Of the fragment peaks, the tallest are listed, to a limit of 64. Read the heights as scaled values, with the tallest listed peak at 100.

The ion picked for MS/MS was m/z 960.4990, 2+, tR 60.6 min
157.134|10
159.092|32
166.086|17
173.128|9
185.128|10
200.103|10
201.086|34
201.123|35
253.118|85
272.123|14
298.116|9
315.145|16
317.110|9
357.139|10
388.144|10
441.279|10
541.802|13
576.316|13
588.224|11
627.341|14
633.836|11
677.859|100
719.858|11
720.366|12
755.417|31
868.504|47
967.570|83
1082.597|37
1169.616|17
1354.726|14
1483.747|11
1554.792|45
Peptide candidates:
#1 KIAQWQLVDSNAEALSF (high)
Modifications: none
Chemical formula: C87H134N22O27
Calculated monoisotopic mass: 1918.9789 Da
Error: +2.4 ppm
Matched intensity: 88%
From protein: Soluble lytic murein transglycosylase SdpA (sdpA, A0A0H3C7P1)
Protein positions: 88-104
Termini: one end was not made by the enzyme
Residues the ladder does not order: K1-Q4, W5-Q6, N11-A12
Ion assignments:
mz,ion
157.13,IA-28 internal
159.09,imm W
166.09,y1
173.13,LS-28 internal
185.13,IA internal
200.10,AQ internal
201.09,AE internal
201.12,LS internal
253.12,y2
272.12,AEA internal
315.15,QW internal
317.11,DSN internal
388.14,DSNA internal
441.28,b4
541.80,b9^2
576.32,b10-18^2
677.86,b12^2
755.42,b6
868.50,b7
967.57,b8
1082.60,b9
1169.62,b10
1483.75,b13
1554.79,b14

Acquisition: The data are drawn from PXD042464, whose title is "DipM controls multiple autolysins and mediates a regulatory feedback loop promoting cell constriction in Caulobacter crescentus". Biological source: Caulobacter vibrioides. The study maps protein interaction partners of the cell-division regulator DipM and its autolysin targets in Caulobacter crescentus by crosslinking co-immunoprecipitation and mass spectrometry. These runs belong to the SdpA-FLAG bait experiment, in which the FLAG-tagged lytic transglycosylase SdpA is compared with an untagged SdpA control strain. Formaldehyde-crosslinked cells grown in M2G with xylose were lysed (French press, Triton X-100), anti-FLAG magnetic bead pull-down, on-bead trypsin digestion, C18 cleanup, LC-MS/MS on Q Exactive Plus. The sample: strain: NA1000 derivative; material: cells; extract: anti-FLAG co-immunoprecipitation after formaldehyde crosslinking. Digestion of the proteins employed trypsin. Acquisition: HCD on Q Exactive Plus.